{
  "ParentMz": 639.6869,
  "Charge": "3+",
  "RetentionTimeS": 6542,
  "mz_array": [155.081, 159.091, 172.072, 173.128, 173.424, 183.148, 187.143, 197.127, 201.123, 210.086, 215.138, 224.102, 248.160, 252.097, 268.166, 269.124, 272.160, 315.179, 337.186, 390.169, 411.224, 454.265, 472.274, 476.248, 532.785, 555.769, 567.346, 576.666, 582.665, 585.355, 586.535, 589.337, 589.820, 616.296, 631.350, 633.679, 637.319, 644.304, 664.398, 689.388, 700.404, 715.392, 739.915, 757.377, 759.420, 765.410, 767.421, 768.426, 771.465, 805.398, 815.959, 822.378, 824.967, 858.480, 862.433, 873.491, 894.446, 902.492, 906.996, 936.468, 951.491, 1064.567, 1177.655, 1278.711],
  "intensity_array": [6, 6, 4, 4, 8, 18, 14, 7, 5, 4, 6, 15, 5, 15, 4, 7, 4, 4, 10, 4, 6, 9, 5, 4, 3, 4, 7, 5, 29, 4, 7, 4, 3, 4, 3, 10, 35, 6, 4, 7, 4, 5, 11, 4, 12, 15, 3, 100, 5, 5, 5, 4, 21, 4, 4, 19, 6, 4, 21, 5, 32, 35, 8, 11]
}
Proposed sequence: NGPIGTVTLIWKPEYTK
How sure: 0.99
PTMs: none | Theoretical neutral mass: 1916.0407 Da | Precursor error: -1.0 ppm | Matched intensity: 71% | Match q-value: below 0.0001 | Observed mass: 1916.039 Da | Order not shown by the fragments: N1-G2, T6-V7, T16-K17
Assigned peaks: y2 248.160, y3 411.224, y5 637.319, y6 765.410, y7 951.491, y7++ 476.248, y8 1064.567, y8++ 532.785, y9 1177.655, y9++ 589.337, y10 1278.711, y12++ 739.915, y13++ 768.426, y14++ 824.967, y15++ 873.491, y15+++ 582.665, b2 172.072, b3 269.124, b13++ 689.388, y10-NH3++ 631.350, y13-H2O++ 759.420, y14-H2O++ 815.959, b3-NH3 252.097, parent-H2O+++ 633.679, int(GP) 155.081, int(TV-CO) 173.128, int(TL-CO) 187.143, int(TL-H2O) 197.127, int(TV) 201.123, int(TL) 215.138, int(GPI) 268.166, int(IGT) 272.160, int(WK) 315.179, imm W 159.091

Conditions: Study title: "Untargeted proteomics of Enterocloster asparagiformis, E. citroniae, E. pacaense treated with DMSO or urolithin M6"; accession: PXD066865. Proteolysis was carried out with trypsin. The mass spectrometer used for acquisition was Orbitrap Fusion.